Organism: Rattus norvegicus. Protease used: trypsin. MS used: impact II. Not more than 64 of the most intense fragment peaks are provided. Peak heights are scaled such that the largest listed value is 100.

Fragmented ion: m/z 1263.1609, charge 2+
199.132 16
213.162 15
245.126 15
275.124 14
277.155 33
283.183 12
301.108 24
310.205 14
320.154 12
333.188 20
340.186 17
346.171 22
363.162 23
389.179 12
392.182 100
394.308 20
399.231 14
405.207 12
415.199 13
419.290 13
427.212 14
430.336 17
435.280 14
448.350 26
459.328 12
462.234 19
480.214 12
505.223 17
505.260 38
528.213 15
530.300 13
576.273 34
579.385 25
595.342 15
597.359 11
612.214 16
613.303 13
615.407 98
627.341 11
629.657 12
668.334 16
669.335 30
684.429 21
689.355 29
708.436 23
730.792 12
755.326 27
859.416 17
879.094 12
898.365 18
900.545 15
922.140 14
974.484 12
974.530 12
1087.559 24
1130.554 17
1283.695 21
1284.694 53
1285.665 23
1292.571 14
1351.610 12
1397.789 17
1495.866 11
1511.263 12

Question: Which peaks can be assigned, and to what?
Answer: y2 +WK = 333.188, y5 +AGD = 576.273, y6 +I = 689.355, y9 +GEV = 974.484, y10 +I = 1087.559, y12 +PV = 1283.695, y14 +VI = 1495.866, b2 +LY = 277.155, b3 +D = 392.182, b4 +L = 505.260, b5 +Y = 668.334, SFQ internal = 363.162, SFQV internal = 462.234, PVIGEV internal = 595.342

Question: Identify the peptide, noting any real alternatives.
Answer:
* LYDLYSFQVIPVIGEVIAGDWK (99%)